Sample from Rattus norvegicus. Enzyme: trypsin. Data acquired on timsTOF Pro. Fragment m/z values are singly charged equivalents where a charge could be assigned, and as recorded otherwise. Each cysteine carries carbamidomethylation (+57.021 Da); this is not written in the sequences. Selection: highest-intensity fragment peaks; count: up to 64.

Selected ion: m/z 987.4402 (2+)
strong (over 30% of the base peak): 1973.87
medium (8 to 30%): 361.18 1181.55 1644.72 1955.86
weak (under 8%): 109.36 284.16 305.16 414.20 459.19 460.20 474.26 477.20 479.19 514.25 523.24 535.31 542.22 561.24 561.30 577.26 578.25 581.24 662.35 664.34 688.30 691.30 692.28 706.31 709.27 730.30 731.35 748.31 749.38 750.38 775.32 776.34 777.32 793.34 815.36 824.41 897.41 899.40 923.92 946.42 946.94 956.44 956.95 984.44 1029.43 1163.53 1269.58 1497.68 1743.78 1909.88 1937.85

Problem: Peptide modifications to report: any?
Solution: Yes. On the peptide: oxidation on M4 and oxidation on M11.

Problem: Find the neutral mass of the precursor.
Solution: In daltons, 1972.866, from (m/z − 1.00728) × 2.

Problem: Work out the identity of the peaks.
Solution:
- 361.18: y3
- 474.26: y4
- 561.30: y5
- 662.35: y6
- 749.38: y7
- 1181.55: y11
- 1497.68: y14
- 1644.72: y15
- 1743.78: y16
- 477.20: b4
- 578.25: b5
- 706.31: b6
- 793.34: b7
- 1163.53: y11-18
- 459.19: b4-18
- 514.25: b5-64
- 688.30: b6-18
- 775.32: b7-18
- 1973.87: precursor
- 414.20: int TQSP
- 776.34: b7-18 13C

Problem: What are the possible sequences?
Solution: ETVM(+15.99)TQSPTSM(+15.99)STSIGER
Match confidence: very strong
Other candidates: none

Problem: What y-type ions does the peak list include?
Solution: y3, y4, y5, y6, y7, y11, y14, y15 and y16.

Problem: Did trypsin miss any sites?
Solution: There are none.

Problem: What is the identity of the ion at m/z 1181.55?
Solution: The signal at m/z 1181.55 corresponds to y11, namely the last 11 residues (PTSMSTSIGER), charge 1+.